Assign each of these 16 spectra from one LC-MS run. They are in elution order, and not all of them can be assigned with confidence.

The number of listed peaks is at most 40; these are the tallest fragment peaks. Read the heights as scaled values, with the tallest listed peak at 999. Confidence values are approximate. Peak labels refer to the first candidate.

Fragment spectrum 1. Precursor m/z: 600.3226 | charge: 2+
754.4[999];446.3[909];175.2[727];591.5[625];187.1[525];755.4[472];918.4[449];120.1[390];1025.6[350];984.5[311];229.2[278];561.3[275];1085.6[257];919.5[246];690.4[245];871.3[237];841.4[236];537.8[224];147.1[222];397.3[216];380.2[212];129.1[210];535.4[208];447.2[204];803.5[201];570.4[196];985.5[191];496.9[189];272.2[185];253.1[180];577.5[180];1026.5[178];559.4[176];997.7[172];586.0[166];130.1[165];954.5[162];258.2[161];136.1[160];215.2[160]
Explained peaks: none
Peptide candidates: unassigned
Measured neutral mass: 1198.631 Da

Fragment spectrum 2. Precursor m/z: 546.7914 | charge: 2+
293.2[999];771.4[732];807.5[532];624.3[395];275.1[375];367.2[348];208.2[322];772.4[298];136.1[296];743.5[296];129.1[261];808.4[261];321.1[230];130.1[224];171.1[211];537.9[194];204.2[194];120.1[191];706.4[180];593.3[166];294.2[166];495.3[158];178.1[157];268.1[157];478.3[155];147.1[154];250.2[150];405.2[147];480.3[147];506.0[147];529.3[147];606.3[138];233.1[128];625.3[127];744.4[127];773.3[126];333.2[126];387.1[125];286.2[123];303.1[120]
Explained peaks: 147.1 y1, 333.2 y2, 480.3 y3, 593.3 y4, 706.4 y5, 807.5 y6, 286.2 b2, 387.1 b3, 129.1 y1-H2O, 268.1 b2-H2O, 537.9 parent-H2O++, 808.4 y6 iso1
Peptide candidates:
1. DK[Acetyl]TIIM[Oxidation]WK (0.40)
2. [Acetyl]-DKTIIM[Oxidation]WK (0.35)
3. something else (0.25)
Positional isomers that this scan does not fully resolve.
Measured neutral mass: 1091.568 Da

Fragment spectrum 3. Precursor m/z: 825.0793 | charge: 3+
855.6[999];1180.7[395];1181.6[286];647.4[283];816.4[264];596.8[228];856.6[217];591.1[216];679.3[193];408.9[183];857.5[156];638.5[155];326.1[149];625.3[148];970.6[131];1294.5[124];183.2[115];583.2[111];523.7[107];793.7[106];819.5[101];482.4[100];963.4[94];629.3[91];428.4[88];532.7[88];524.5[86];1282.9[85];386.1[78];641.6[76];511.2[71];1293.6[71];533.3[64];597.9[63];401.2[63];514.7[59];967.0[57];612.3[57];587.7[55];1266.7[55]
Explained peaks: 855.6 y8, 428.4 y8++, 970.6 y9, 1180.7 y11, 591.1 y11++, 641.6 y12++, 183.2 b3++, 679.3 b6, 816.4 b7, 408.9 b7++, 963.4 b8, 482.4 b8++, 532.7 b9++, 596.8 b10++, 1293.6 b11, 647.4 b11++, 638.5 b11-H2O++, 856.6 y8 iso1, 1181.6 y11 iso1
Peptide candidates:
1. RGEQADHFTQTPLDPGSQVLVR with a sodium ion in place of a proton (+21.982 Da) (unlocalised) (0.40)
2. something else (0.60)
Measured neutral mass: 2472.216 Da

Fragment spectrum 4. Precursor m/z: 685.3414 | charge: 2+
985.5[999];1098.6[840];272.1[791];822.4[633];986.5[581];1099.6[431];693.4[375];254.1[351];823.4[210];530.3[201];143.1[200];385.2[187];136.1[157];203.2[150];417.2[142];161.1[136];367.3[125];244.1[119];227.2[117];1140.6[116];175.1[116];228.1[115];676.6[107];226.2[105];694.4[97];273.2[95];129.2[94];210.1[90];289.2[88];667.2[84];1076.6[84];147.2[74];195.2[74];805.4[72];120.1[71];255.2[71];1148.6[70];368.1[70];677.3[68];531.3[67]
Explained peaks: 175.1 y1, 289.2 y2, 417.2 y3, 693.4 y5, 822.4 y6, 985.5 y7, 1098.6 y8, 272.1 b2, 385.2 b3, 677.3 b5, 805.4 y6-NH3, 254.1 b2-H2O, 367.3 b3-H2O, 244.1 a2, 530.3 y4 or b4-H2O, 676.6 parent-H2O++, 136.1 imm Y, 694.4 y5 iso1, 986.5 y7 iso1, 1099.6 y8 iso1
Peptide candidates:
1. [Acetyl]-TQLYEYLQNR (0.60)
2. something else (0.40)
Measured neutral mass: 1368.668 Da

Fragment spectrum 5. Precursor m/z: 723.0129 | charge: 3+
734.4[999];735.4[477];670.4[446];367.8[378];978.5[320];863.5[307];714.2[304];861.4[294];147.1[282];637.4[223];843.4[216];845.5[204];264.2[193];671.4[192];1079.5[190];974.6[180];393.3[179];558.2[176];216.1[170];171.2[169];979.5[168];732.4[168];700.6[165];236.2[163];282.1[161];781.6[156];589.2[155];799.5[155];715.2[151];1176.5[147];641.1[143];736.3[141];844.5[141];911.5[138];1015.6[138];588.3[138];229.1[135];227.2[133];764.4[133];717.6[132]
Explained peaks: 147.1 y1, 393.3 y3, 637.4 y5, 734.4 y6, 367.8 y6++, 863.5 y7, 978.5 y8, 1079.5 y9, 732.4 b6, 861.4 b7, 974.6 b8, 845.5 y7-H2O, 588.3 y10-H2O++, 282.1 b2-H2O, 843.4 b7-H2O, 735.4 y6 iso1, 844.5 b7-H2O iso1, 979.5 y8 iso1
Peptide candidates:
1. [Acetyl]-EKFEGVELNTDEPPM[Oxidation]VFK (0.75)
2. something else (0.25)
Measured neutral mass: 2166.017 Da

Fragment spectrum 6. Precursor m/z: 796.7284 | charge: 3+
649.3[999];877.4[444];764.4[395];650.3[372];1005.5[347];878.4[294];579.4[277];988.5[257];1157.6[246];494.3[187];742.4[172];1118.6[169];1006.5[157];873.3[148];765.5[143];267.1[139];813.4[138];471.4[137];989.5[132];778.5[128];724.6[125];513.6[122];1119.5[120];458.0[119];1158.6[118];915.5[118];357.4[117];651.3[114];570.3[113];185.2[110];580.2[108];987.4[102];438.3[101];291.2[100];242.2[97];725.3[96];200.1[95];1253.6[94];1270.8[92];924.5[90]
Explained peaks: none
Peptide candidates: unknown
Measured neutral mass: 2387.163 Da

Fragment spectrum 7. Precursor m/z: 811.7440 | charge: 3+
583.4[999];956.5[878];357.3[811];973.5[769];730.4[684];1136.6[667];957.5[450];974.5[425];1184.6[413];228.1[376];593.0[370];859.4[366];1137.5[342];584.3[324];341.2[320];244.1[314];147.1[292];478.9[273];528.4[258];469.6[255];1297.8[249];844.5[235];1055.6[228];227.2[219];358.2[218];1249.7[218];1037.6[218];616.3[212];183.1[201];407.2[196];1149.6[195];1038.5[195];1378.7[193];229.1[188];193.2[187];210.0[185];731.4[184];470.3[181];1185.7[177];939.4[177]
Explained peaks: none
Peptide candidates: not identified
Measured neutral mass: 2432.210 Da

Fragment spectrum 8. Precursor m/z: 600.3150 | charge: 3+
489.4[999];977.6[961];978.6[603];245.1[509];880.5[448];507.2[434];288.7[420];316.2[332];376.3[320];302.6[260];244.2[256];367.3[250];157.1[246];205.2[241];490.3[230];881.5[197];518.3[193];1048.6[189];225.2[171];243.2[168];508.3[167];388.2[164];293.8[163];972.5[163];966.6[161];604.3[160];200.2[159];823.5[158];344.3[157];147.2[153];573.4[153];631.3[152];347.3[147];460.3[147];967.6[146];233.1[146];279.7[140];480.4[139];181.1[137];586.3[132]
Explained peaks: 147.2 y1, 347.3 y3, 460.3 y4, 573.4 y5, 823.5 y7, 880.5 y8, 977.6 y9, 489.4 y9++, 1048.6 y10, 243.2 b2, 507.2 b4, 604.3 b5, 376.3 b6++, 225.2 b2-H2O, 388.2 b3-H2O, 586.3 b5-H2O, 508.3 b4 iso1, 881.5 y8 iso1, 978.6 y9 iso1
Peptide candidates:
1. [Acetyl]-VTYTPM[Oxidation]APGSYLISIK (0.90)
Measured neutral mass: 1797.923 Da | Residues the ladder does not order: V1-T2, Y3-T4, S10-Y11, S14-I15

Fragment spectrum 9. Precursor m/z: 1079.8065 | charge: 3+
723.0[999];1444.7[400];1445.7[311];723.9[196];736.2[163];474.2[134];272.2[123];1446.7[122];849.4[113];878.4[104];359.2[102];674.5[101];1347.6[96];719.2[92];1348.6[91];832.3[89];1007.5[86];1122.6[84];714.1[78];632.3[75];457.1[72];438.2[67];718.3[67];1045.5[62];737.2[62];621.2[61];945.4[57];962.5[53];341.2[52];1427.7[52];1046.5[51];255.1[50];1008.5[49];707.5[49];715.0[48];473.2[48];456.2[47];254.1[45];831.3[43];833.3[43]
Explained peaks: 272.2 y2, 359.2 y3, 473.2 y4, 707.5 y6, 878.4 y8, 1007.5 y9, 1122.6 y10, 1347.6 y12, 674.5 y12++, 1444.7 y13, 723.0 y13++, 474.2 b4, 621.2 b5, 736.2 b6, 849.4 b7, 962.5 b8, 1427.7 y13-NH3, 457.1 b4-NH3, 718.3 b6-H2O, 719.2 b6-NH3, 831.3 b7-H2O, 832.3 b7-NH3, 945.4 b8-NH3, 1045.5 b9-H2O, 737.2 b6 iso1, 833.3 b7-NH3 iso1, 1008.5 y9 iso1, 1348.6 y12 iso1, 1445.7 y13 iso1
Peptide candidates:
1. [Acetyl]-DNSDFDLLTVSETANEPPQDEGNSFNSPR (0.65)
2. something else (0.35)
Measured neutral mass: 3236.398 Da

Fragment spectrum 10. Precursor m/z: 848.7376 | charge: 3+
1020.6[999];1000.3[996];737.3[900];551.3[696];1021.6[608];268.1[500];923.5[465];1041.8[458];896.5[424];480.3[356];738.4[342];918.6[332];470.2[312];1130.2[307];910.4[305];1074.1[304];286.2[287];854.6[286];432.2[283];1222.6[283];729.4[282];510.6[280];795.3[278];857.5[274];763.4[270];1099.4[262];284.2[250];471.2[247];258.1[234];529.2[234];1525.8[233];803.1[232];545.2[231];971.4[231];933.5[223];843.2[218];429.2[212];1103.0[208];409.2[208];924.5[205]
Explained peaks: 432.2 y3, 545.2 y4, 729.4 y6, 857.5 y7, 429.2 y7++, 1222.6 y10, 854.6 y14++, 918.6 y15++, 1000.3 y16++, 1130.2 y18++, 268.1 b2-H2O, 529.2 b4-NH3, 258.1 a2, 286.2 b2 or y2-H2O
Peptide candidates:
1. [Acetyl]-NELM[Oxidation]YQLEQDHDLQAILQER (0.30)
2. something else (0.70)
Measured neutral mass: 2543.191 Da

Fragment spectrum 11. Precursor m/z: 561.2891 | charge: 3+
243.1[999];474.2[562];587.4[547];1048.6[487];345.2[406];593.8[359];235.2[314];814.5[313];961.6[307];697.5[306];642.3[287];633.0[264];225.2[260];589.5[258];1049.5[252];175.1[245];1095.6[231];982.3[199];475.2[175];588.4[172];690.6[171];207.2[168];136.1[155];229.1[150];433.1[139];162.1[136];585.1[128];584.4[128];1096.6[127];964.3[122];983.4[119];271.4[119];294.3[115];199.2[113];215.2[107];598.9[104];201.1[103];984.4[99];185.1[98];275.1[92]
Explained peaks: 175.1 y1, 345.2 y3, 474.2 y4, 587.4 y5, 294.3 y5++, 814.5 y8, 961.6 y9, 1048.6 y10, 593.8 y11++, 642.3 y12++, 982.3 b9, 1095.6 b10, 584.4 y11-H2O++, 633.0 y12-H2O++, 243.1 a2, 697.5 y13-H2O++ or b13++, 475.2 y4 iso1, 588.4 y5 iso1, 983.4 b9 iso1, 1049.5 y10 iso1, 1096.6 b10 iso1
Peptide candidates:
1. [Acetyl]-DLEPHSFGGLLEGIR (0.60)
2. something else (0.40)
Measured neutral mass: 1680.845 Da

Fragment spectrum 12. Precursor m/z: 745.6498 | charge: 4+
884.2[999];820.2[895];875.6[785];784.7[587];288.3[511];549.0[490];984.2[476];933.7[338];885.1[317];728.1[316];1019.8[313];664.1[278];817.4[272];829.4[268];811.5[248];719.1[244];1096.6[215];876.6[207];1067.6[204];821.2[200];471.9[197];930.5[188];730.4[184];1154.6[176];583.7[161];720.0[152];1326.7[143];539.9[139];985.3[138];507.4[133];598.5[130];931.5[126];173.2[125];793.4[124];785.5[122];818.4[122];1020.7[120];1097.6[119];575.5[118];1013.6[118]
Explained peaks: 288.3 y2, 817.4 y7, 930.5 y8, 1067.6 y9, 1154.6 y10, 1326.7 y12, 664.1 y12++, 728.1 y13++, 784.7 y14++, 820.2 y15++, 884.2 y16++, 933.7 y17++, 984.2 y18++, 1019.8 y19++, 829.4 b7, 471.9 b8++, 1013.6 b9, 507.4 b9++, 793.4 b22+++, 719.1 y13-H2O++, 1096.6 b10-H2O, 730.4 y6 or b6, 818.4 y7 iso1, 931.5 y8 iso1
Peptide candidates:
1. [Acetyl]-LSKEETVLATVQALQTASHLSQQADLR (0.70)
2. LSK[Acetyl]EETVLATVQALQTASHLSQQADLR (0.15)
3. something else (0.15)
Positional isomers that this scan does not fully resolve.
Source protein: Dolichyl-diphosphooligosaccharide--protein glycosyltransferase subunit 2 (RPN2, P04844) | Protein's organism: Homo sapiens | Measured neutral mass: 2978.570 Da

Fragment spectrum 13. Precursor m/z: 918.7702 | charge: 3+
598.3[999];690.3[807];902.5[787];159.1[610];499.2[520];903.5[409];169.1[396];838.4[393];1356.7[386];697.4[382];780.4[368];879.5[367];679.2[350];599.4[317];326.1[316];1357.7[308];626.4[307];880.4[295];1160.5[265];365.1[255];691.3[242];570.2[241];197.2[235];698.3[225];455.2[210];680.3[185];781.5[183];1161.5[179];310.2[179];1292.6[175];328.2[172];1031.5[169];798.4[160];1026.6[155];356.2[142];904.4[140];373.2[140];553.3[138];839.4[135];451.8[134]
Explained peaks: 365.1 y3, 690.3 y6, 902.5 y8, 451.8 y8++, 1031.5 y9, 1160.5 y10, 1356.7 y12, 679.2 y12++, 328.2 b2, 499.2 b4, 598.3 b5, 697.4 b6, 1026.6 b9, 310.2 b2-H2O, 780.4 b7-H2O, 879.5 b8-H2O, 570.2 a5, 798.4 b7 or b14++, 159.1 imm W, 599.4 b5 iso1, 691.3 y6 iso1, 698.3 b6 iso1, 781.5 b7-H2O iso1, 903.5 y8 iso1, 1161.5 y10 iso1, 1357.7 y12 iso1
Peptide candidates:
1. [Acetyl]-VWGNVVTVEWADPVEEPDPEVM[Oxidation]AK (0.85)
2. something else (0.15)
Measured neutral mass: 2753.289 Da | Residues the ladder does not order: V1-W2, G3-N4, T7-E9, W10-D12, P13-V14, P17-D18, P19-V21, M22-K24

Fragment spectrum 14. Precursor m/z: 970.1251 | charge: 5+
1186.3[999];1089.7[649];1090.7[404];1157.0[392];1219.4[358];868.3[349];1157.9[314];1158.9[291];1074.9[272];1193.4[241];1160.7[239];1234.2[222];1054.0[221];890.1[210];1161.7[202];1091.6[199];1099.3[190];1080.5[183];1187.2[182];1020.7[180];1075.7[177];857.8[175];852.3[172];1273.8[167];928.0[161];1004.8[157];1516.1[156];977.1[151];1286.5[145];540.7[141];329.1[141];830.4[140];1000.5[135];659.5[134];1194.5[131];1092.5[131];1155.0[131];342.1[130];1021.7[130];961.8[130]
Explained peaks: 1193.4 y19++, 1089.7 y26+++, 659.5 b11++, 1054.0 b16++
Peptide candidates:
1. DIFSVINFFSFFN[Deamidated]WLC[Nethylmaleimide]VALAIIGMIWLRHRKPELERPIK with an M+1 precursor (0.20)
2. DIFSVIN[Deamidated]FFSFFNWLC[Nethylmaleimide]VALAIIGMIWLRHRKPELERPIK with an M+1 precursor (0.15)
3. something else (0.65)
Measured neutral mass: 4845.589 Da (M+1 peak)

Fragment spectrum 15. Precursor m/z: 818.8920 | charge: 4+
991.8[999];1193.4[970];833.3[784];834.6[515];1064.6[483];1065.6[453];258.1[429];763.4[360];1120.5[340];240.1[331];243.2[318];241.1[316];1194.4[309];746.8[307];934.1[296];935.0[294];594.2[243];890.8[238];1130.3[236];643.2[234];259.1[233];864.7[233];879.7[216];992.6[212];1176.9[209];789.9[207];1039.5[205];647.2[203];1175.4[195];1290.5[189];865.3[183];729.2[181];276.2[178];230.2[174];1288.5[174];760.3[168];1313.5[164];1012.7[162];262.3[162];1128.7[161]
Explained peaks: 594.2 y6, 1175.4 y10, 1288.5 y11, 890.8 y16++, 934.1 y17++, 1064.6 y19++, 1128.7 y20++, 1193.4 y21++, 1313.5 y23++, 258.1 b2, 647.2 b5, 760.3 b6, 240.1 b2-H2O, 230.2 a2
Peptide candidates:
1. [Acetyl]-TNLEFLQEQFNSIAAHVLHC[Nethylmaleimide]TDSGFGAR (0.25)
2. something else (0.75)
Measured neutral mass: 3271.539 Da

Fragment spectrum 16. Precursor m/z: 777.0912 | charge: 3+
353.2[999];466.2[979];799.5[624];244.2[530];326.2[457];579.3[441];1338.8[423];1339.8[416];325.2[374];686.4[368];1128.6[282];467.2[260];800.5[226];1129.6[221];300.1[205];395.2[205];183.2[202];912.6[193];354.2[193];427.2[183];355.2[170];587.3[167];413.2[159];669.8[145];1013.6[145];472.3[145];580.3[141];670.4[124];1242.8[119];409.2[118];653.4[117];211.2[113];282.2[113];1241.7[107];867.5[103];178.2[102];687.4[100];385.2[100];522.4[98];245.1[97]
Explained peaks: 244.2 y2, 472.3 y4, 587.3 y5, 686.4 y6, 799.5 y7, 912.6 y8, 1013.6 y9, 1128.6 y10, 1241.7 y11, 1338.8 y12, 669.8 y12++, 353.2 b2, 466.2 b3, 579.3 b4, 325.2 a2, 354.2 b2 iso1, 467.2 b3 iso1, 580.3 b4 iso1, 687.4 y6 iso1, 800.5 y7 iso1, 1129.6 y10 iso1, 1339.8 y12 iso1
Peptide candidates:
1. [Acetyl]-YFILPDSLPLDTLLVDVEPK (0.90)
Source protein: Small nuclear ribonucleoprotein Sm D1 (SNRPD1, P62314) | Protein's organism: Homo sapiens | Measured neutral mass: 2328.252 Da | Residues the ladder does not order: Y1-F2, P5-L8, V17-E18, P19-K20

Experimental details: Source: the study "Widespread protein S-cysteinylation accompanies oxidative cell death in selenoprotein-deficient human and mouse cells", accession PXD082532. The study covers Homo sapiens and Mus musculus. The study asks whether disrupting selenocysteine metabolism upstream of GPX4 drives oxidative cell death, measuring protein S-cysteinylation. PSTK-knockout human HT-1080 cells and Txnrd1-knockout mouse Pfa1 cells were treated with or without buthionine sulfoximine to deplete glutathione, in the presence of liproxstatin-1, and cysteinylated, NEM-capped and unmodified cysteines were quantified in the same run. Sample details: extract: in-gel tryptic digest. The proteins underwent trypsin digestion. Instrument and fragmentation method: Orbitrap Fusion Lumos, HCD. Fragments were measured at unit resolution, so match them within 0.5 m/z.